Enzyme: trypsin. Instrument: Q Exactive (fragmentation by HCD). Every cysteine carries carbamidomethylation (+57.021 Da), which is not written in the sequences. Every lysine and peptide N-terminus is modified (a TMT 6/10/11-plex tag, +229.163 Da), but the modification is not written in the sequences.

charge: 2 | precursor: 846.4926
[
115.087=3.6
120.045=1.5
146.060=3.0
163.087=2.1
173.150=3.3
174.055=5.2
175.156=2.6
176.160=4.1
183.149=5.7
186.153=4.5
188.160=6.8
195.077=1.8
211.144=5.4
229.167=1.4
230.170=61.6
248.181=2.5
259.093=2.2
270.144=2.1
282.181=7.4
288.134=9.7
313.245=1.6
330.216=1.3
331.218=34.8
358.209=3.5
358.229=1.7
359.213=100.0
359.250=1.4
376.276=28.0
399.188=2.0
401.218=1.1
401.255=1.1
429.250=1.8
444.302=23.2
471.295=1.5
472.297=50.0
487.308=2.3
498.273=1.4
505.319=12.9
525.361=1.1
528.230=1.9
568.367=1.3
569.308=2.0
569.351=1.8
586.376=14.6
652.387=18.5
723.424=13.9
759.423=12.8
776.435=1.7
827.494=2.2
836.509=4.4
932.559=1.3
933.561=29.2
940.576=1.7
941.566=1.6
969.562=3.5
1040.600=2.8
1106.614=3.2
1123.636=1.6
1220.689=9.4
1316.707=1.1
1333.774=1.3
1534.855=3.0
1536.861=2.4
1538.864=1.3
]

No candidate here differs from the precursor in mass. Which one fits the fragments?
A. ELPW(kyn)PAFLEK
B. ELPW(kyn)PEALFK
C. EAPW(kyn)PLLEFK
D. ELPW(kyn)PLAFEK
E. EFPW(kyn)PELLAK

The peptide is ELPW(kyn)PLAFEK (D).

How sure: fairly confident
Annotated peaks:
int. LP-28: 183.149
int. LP: 211.144
whole tag: 230.170
int. PLA: 282.181
int. PW(kyn): 288.134
a1: 331.218
b1: 359.213
y1-17: 359.250
y1: 376.276
int. LPW(kyn): 401.218
int. PLAF: 429.250
a2: 444.302
b2: 472.297
y2-18: 487.308
int. LPW(kyn)P: 498.273
y2: 505.319
int. PW(kyn)PLA: 569.308
b3: 569.351
y3: 652.387
y4: 723.424
b4: 759.423
y5: 836.509
y6: 933.561
a6: 941.566
b6: 969.562
b7: 1040.600
y7-17: 1106.614
y7: 1123.636
y8: 1220.689
b9: 1316.707
y9: 1333.774